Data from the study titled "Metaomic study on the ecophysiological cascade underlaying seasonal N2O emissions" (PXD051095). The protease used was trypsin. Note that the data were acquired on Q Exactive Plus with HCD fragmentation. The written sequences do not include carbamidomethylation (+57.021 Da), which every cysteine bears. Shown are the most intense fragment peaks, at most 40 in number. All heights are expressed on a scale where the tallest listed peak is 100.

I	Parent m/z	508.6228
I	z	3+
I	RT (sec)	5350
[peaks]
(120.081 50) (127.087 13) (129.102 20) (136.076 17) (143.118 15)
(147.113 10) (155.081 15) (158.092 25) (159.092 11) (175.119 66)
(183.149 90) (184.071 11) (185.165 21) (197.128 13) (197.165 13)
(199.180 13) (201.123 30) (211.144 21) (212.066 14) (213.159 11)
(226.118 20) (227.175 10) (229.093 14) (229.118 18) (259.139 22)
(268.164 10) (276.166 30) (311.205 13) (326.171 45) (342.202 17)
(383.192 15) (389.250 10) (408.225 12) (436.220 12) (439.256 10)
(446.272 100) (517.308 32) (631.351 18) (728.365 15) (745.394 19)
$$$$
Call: AGPIDILVNNAGITR
Estimated confidence: firm
Also possible: none
Elemental formula: C66H114N20O21 | Calculated monoisotopic mass: 1522.8467 Da | Precursor mass error: -0.1 ppm | Intensity explained: 78% | Bond coverage: 8 of 14 | Protein: 3-oxoacyl-[acyl-carrier-protein] reductase FabG (fabG_5, A0A080LSW6) | Location: 80-94 | Observed mass: 1522.847 Da | Residues whose order the peaks leave open: A1-P3, I4-V8
Explained peaks:
- y1+, 175.119
- y2+, 276.166
- y3+, 389.250
- y4+, 446.272
- y5+, 517.308
- y6+, 631.351
- y7+, 745.394
- b3+, 226.118
- y1-NH3+, 158.092
- y2-NH3+, 259.139
- y7-NH3+, 728.365
- b5-H2O+, 436.220
- int. GP-CO, 127.087
- int. GP, 155.081
- int. PI-CO, 183.149
- int. LV-CO, 185.165
- int. IL-CO, 199.180
- int. ID-CO, 201.123
- int. PI, 211.144
- int. LV, 213.159
- int. IL, 227.175
- int. NN, 229.093
- int. ID, 229.118
- int. GPI, 268.164
- int. PID, 326.171
- int. IDI, 342.202
- int. GPID, 383.192
- int. PIDI, 439.256